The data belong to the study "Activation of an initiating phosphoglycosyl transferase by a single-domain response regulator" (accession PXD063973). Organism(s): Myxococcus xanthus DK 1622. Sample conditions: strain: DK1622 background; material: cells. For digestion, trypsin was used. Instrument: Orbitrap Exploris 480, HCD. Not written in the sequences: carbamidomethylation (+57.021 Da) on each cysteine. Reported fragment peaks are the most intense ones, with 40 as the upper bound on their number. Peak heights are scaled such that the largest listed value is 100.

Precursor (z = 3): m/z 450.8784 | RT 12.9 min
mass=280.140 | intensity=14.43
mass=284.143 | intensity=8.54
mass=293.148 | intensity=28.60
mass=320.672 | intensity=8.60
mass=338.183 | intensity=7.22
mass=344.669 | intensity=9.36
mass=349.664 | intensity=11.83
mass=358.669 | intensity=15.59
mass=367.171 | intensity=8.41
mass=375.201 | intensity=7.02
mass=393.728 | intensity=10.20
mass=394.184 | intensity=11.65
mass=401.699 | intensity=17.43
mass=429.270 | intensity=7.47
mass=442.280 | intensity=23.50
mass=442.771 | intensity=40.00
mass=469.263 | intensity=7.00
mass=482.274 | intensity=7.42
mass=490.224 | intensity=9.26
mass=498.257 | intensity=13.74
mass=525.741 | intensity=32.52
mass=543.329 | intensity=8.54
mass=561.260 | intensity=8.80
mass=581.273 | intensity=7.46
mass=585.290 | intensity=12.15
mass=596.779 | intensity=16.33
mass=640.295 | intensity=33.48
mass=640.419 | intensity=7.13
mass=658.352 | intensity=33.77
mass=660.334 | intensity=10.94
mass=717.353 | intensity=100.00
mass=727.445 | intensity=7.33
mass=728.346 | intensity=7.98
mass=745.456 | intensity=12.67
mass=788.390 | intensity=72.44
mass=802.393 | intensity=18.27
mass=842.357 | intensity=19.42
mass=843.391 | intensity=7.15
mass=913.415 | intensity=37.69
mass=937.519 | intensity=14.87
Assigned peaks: y(2) (338.18), y(4) (581.27), y(7) (913.42), y(8)^2 (525.74), y(9)^2 (561.26), y(10)^2 (596.78), y(11)^2 (640.30), int. AAH (280.14), int. SAAH (367.17), int. AHAN (394.18)
What it could be: {"ASAAHANFENYR": 0.99}
Formula: C58H83N19O19; Theoretical neutral mass: 1349.6113 Da; Bonds covered: 7 of 11; Protein: AAA+ ATPase domain-containing protein (MXAN_4873, Q1D2U3); Location: 94-105; Termini: one end was not made by the enzyme; Residues the ladder does not order: A6-F8, E9-N10, Y11-R12